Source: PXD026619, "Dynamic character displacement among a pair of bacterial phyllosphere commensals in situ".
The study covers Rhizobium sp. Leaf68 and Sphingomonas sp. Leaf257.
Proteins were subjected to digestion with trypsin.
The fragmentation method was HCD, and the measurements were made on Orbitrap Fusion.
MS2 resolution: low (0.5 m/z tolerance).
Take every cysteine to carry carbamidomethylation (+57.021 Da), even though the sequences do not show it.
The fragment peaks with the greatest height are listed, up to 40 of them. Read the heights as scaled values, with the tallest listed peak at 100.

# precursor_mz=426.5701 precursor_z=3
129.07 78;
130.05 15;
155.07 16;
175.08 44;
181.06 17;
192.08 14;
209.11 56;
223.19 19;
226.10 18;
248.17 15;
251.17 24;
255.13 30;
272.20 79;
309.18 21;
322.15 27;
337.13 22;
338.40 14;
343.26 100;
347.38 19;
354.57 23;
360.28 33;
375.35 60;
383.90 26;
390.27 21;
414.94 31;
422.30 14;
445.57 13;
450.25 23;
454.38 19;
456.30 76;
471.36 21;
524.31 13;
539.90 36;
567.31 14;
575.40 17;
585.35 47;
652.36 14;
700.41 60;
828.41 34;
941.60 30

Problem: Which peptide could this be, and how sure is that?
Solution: GAAHLKDELAPR (99%)

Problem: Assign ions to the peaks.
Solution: y1 = 175.08 | y2 = 272.20 | y3 = 343.26 | y4 = 456.30 | y5 = 585.35 | y6 = 700.41 | y7 = 828.41 | y7^2+ = 414.94 | y8 = 941.60 | y8^2+ = 471.36 | y9^2+ = 539.90 | y9^3+ = 360.28 | y10^2+ = 575.40 | y10^3+ = 383.90 | b2 = 129.07 | b4 = 337.13 | b5 = 450.25 | b7^2+ = 347.38 | y2-NH3 = 255.13 | y5-H2O = 567.31 | b7-H2O^2+ = 338.40 | a5 = 422.30

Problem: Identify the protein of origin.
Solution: Argininosuccinate synthase (argG, A0A7Y7UQN2, Sphingomonas sanguinis), residues 302 to 313 (shared; other genes: 1).

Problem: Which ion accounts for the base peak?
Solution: The m/z 343.26 peak is y3, meaning the last 3 residues (APR), charge 1+.

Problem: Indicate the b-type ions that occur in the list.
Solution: b2, b4, b5 and b7.